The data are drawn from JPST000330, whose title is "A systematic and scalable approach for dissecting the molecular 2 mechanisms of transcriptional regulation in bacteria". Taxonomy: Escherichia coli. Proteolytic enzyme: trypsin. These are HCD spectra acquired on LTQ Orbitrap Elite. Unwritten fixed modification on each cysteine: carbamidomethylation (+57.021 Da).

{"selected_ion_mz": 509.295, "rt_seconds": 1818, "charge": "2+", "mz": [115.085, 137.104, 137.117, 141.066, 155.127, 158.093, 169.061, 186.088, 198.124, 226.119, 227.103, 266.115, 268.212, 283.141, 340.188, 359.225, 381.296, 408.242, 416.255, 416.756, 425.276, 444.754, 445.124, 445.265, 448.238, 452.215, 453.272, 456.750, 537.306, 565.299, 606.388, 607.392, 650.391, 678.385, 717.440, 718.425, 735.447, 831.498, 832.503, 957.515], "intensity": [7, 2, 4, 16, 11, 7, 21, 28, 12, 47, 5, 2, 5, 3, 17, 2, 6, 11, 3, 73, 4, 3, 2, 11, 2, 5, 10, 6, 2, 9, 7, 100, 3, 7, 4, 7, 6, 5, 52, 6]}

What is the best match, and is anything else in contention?
ANPQPELLK[+8.0142]
Confidence: firm, 99%

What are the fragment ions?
[(137.117, "y1-H2O"), (155.127, "y1"), (158.093, "a2"), (169.061, "b2-NH3"), (186.088, "b2"), (198.124, "int(PQ-CO)"), (226.119, "int(PQ)"), (227.103, "int(PE)"), (266.115, "b3-NH3"), (268.212, "y2"), (283.141, "b3"), (340.188, "int(PEL)"), (359.225, "y6-H2O++"), (381.296, "y3"), (408.242, "y7-NH3++"), (416.756, "y7++"), (452.215, "int(PQPE)"), (453.272, "int(PELL)"), (565.299, "int(PQPEL)"), (607.392, "y5"), (678.385, "int(PQPELL)"), (717.440, "y6-H2O"), (718.425, "y6-NH3"), (735.447, "y6"), (832.503, "y7")]

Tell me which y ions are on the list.
y1, y2, y3, y5, y6 and y7.

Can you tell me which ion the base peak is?
mz=607.392; ion=y5; description=the last 5 residues (PELLK), charge 1+

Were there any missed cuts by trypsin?
None present.

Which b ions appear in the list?
b2 and b3.